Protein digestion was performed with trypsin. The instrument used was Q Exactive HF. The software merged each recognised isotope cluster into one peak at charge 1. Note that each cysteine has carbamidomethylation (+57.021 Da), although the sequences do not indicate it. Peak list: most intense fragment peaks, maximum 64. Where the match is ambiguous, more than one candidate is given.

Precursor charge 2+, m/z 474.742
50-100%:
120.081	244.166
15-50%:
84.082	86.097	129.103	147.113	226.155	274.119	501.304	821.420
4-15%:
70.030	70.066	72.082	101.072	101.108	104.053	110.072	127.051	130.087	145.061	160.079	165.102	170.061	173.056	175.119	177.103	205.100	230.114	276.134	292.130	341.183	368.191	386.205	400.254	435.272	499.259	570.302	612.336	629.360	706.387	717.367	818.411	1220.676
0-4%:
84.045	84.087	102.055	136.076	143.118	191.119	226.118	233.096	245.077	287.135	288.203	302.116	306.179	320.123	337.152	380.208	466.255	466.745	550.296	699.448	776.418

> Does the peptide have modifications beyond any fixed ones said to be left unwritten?
Yes (deamidation on N1).

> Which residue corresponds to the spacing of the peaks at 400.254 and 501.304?
That is a gap of 101.050, so it matches threonine (T) (residue mass 101.048).

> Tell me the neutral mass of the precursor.
Neutral mass = 2 × (m/z − 1.00728) = 947.469 Da.

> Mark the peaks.
y1: 147.113
y2: 244.166
y4: 400.254
y5: 501.304
y6: 629.360
y7: 776.418
b2: 173.056
b3: 320.123
y1-H2O: 129.103
y1-NH3: 130.087
y2-H2O: 226.155
y6-NH3: 612.336
y6-H2O 2+: 306.179
y7-NH3 2+: 380.208
b3-H2O: 302.116
a2: 145.061
a3: 292.130
internal-QT: 230.114
internal-FQ: 276.134
internal-QTG: 287.135
internal-QTGV: 386.205
immonium P: 70.066
immonium V: 72.082
immonium Q-NH3: 84.045
immonium K-NH3: 84.082
immonium Q: 101.072
immonium K: 101.108
immonium F: 120.081

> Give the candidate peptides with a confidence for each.
* N[Deamidated]GFQTGVPK (firm)

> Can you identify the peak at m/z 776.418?
m/z 776.418 = y7; the last 7 residues (FQTGVPK), charge 1+.

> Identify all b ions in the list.
b2 and b3.